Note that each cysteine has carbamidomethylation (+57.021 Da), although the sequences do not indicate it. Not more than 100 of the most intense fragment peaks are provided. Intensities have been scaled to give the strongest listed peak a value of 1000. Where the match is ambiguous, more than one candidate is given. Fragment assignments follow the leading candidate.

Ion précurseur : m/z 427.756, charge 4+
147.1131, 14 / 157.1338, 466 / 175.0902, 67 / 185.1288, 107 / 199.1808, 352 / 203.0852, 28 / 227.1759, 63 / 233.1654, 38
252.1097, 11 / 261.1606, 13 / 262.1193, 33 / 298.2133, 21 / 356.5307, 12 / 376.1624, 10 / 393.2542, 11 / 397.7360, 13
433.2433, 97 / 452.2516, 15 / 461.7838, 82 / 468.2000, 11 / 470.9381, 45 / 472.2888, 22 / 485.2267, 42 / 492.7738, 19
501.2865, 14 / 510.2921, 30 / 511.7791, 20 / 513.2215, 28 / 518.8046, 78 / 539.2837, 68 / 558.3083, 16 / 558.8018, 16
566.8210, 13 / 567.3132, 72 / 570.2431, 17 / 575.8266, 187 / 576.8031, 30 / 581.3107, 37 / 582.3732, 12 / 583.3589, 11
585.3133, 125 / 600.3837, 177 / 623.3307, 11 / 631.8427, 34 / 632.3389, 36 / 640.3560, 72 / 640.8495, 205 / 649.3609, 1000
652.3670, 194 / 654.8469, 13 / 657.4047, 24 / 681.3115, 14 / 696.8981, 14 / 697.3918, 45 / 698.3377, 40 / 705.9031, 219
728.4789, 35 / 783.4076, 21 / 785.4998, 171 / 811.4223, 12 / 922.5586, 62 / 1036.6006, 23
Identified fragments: 147.11 [y1], 600.38 [y5], 728.48 [y6], 785.50 [y7], 393.25 [y7^2], 922.56 [y8], 461.78 [y8^2], 1036.60 [y9], 518.80 [y9^2], 575.83 [y10^2], 649.36 [y11^2], 433.24 [y11^3], 705.90 [y12^2], 470.94 [y12^3], 185.13 [b2], 298.21 [b3], 582.37 [y5-H2O], 583.36 [y5-NH3], 510.29 [y9-NH3^2], 566.82 [y10-H2O^2], 567.31 [y10-NH3^2], 640.36 [y11-H2O^2], 640.85 [y11-NH3^2], 696.90 [y12-H2O^2], 697.39 [y12-NH3^2], 157.13 [a2], 199.18 [int IL-CO], 227.18 [int IL], 233.17 [int IF-CO], 252.11 [int NH], 261.16 [int IF], 262.12 [int FN], 376.16 [int FNN], 513.22 [int FNNH]
First choice: AILIFNNHGKPRLSK (almost certain, 99%)
PTMs: none
Molecular formula: C78H130N24O19
Theoretical neutral mass: 1706.9944 Da
Explained intensity: 80%
Measured neutral mass: 1706.995 Da

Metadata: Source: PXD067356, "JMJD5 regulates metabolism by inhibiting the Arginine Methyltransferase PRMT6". Species listed for the study: Homo sapiens and Mus musculus. PAC digest on HILIC beads (KingFisher) with trypsin; nanoLC on 25 cm Aurora C18 column, 70 min gradient; Orbitrap Fusion Lumos, DIA mode (45 windows). Sample details: genotype: JMJD5 catalytically dead mutant. The protease here was trypsin. Peptides were fragmented with HCD and the spectra were recorded on Orbitrap Fusion Lumos.